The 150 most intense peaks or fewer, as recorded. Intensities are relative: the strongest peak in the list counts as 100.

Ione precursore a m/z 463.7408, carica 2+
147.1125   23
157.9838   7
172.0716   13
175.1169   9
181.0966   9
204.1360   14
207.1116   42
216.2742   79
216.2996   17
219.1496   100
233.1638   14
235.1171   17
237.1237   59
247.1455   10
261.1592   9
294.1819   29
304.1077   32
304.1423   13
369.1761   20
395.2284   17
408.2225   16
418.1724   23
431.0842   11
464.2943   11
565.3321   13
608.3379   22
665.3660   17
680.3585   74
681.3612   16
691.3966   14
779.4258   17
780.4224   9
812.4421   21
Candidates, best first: {"NGFSLGFGK": "very high"}
Modified residues: none; Elemental formula: C43H63N11O12; Species: Bos taurus
Identified fragments:
y1	147.1125
y6	608.3379
y8	812.4421
y4	408.2225
y2	204.1360
b2	172.0716
y5 2+	261.1592

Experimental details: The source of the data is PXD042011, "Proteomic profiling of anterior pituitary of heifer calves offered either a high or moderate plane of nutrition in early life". Source species: Bos taurus. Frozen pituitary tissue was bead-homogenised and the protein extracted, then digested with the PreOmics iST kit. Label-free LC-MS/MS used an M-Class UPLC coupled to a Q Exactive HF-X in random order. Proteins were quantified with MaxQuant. Experimental condition: material: anterior pituitary; treatment: high plane of nutrition; time: 21 weeks of age. Digestion of the proteins employed trypsin. Peptide fragmentation: HCD.